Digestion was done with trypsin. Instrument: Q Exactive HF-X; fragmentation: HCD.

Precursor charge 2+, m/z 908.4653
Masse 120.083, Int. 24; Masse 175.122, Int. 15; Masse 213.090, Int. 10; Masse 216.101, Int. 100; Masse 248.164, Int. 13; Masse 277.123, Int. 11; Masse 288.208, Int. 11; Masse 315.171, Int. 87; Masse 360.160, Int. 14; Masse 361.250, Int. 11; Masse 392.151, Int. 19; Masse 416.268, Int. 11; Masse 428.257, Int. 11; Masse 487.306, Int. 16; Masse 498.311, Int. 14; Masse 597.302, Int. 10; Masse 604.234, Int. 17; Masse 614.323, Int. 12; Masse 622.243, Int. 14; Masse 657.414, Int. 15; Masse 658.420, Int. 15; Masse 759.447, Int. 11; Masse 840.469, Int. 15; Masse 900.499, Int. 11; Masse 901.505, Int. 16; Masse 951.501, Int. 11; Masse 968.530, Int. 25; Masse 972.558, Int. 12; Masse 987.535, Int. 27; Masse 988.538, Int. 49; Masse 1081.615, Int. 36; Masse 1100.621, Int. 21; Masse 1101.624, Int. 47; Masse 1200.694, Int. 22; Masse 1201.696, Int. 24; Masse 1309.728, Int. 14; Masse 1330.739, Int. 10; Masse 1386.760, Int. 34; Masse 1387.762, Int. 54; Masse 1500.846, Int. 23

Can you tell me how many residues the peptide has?
15 residues long.

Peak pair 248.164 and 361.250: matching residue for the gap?
With a residue mass of 113.084, leucine or isoleucine (L/I) matches the gap of 113.086.

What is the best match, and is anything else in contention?
ETFEDIIQNDLHLTK (fairly confident)

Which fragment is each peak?
y_2 at 248.164, y_3 at 361.250, y_4 at 498.311, y_7 at 840.469, y_8 at 968.530, y_9 at 1081.615, y_11 at 1309.728, b_5 at 622.243, y_8-NH3 at 951.501, b_2-H2O at 213.090, b_3-H2O at 360.160, b_5-H2O at 604.234, int. FED at 392.151, imm(F) at 120.083

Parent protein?
Diaminopimelate decarboxylase (lysA, A0A1D2KJ48, Brochothrix thermosphacta), residues 421 to 435.